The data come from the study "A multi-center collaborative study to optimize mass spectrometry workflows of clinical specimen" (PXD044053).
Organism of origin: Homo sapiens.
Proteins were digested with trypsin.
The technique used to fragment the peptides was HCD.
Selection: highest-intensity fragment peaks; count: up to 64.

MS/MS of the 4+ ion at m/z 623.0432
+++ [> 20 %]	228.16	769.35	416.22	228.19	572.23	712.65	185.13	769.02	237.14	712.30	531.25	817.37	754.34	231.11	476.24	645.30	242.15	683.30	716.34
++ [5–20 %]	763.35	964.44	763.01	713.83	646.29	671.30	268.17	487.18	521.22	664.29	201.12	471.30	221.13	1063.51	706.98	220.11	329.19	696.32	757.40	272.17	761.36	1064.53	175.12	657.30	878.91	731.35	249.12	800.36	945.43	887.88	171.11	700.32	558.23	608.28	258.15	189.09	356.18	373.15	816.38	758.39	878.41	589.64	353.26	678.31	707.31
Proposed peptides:
* ALGISPFHEHAEVVFTANDSGPR + a calcium ion in place of two protons (+37.947 Da) (site open) | 0.90
Neutral mass: 2488.144 Da
Assignments:
769.35: y14^2
416.22: y4
185.13: b2
769.02: y21^3
712.30: y19^3
531.25: y5
817.37: y8
231.11: FT-18 internal
645.30: y6
242.15: b3
683.30: y18^3
716.34: y7
763.35: b14^2
964.44: y9
713.83: b13^2
664.29: b12^2
201.12: IS internal
221.13: FT-28 internal
1063.51: y10
329.19: y3
272.17: y2
175.12: y1
878.91: b16-18^2 isotope
249.12: FT internal
800.36: y8-17
171.11: LG internal
258.15: GIS internal
878.41: b16-18^2